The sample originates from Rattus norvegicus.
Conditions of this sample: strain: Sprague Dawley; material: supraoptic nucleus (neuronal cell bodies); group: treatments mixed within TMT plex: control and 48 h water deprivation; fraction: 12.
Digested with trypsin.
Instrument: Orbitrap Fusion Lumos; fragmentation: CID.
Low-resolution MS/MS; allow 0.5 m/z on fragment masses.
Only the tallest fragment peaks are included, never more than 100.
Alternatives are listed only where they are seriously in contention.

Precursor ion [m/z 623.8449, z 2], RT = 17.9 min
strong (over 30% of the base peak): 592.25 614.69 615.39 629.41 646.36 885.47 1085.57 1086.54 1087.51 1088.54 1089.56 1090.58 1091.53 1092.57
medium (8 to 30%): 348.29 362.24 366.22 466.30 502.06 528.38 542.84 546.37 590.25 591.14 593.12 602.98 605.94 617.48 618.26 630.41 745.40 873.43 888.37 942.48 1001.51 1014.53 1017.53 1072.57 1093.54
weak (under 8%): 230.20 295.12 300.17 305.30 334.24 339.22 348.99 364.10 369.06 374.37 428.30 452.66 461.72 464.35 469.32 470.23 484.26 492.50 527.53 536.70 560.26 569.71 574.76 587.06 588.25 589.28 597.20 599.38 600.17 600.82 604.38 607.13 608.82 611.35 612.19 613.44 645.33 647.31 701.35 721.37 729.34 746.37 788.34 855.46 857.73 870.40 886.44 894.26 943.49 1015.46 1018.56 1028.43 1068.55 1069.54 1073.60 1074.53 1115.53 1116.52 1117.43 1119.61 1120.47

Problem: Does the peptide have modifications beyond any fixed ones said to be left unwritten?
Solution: Yes. Reportable: a TMTpro tag on the N-terminus.

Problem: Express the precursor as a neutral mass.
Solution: Multiplying (m/z − 1.00728) by 2 gives a neutral mass of 1245.675 Da.

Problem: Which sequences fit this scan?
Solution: [TMTpro]-GPSAQQQAR (prob. 0.99)

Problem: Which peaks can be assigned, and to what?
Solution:
334.24 a_1
362.24 b_1
528.38 b_3-H2O
546.37 b_3
599.38 b_4-H2O
614.69 prec-H2O^2
617.48 b_4
701.35 y_6
745.40 b_5
746.37 b_5 isotope
788.34 y_7
855.46 b_6-H2O
873.43 b_6
885.47 y_8
886.44 y_8 isotope
1001.51 b_7
1072.57 b_8
1073.60 b_8 isotope

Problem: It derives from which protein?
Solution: Chromogranin-A (Chga, P10354), residues 218 to 226.

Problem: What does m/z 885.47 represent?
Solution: It is y_8 at m/z 885.47: the last 8 residues (PSAQQQAR), charge 1+.

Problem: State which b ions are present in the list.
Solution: b1, b3, b4, b5, b6, b7 and b8.

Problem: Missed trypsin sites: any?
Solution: No missed sites.